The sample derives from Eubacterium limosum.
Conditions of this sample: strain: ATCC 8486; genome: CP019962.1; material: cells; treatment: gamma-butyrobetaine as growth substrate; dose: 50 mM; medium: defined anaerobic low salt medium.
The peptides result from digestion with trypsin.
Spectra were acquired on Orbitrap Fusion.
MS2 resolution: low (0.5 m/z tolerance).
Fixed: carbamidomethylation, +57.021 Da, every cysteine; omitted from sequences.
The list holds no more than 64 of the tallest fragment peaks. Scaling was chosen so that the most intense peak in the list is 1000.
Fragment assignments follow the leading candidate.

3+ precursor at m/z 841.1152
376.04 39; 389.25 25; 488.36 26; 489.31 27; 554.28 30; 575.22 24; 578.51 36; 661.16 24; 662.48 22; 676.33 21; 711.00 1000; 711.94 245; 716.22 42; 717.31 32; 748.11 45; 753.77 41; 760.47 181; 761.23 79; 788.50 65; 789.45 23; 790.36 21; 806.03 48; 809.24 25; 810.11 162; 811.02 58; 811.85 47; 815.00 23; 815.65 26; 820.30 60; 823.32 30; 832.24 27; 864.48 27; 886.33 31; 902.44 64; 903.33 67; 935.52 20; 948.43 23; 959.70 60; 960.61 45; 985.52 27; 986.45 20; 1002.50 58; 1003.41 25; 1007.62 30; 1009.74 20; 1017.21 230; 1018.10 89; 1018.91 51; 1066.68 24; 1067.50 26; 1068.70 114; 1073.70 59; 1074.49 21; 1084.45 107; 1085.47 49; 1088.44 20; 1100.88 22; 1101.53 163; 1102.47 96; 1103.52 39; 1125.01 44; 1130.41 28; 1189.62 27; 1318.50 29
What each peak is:
488.36  y4
662.48  y12 2+
711.00  y13 2+ +P
760.47  y14 2+ +V
810.11  y15 2+ +V
902.44  y17 2+ +NA
1017.21  y19 2+ +ND
376.04  b3 +DFL
489.31  b4 +I
832.24  b7 +NDN
903.33  b8 +A
1002.50  b9 +V
1101.53  b10 +V
886.33  b8-NH3
1084.45  b10-NH3
1003.41  b9 M+1
1085.47  b10-NH3 M+1
1102.47  b10 M+1
Best match: DFLINDNAVVPPAPEGERVEVIK
Match probability: 99%
Mods: none | Theoretical neutral mass: 2520.3224 Da | Mass error: +0.5 ppm | Matched intensity: 55% | Backbone bonds with an ion: 9 of 22 | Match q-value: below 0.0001 | Protein match: Aconitate hydratase (B2M23_07205, A0AAC9W2T9) | Position in protein: 426-448 | Species: Eubacterium limosum | Observed mass: 2520.324 Da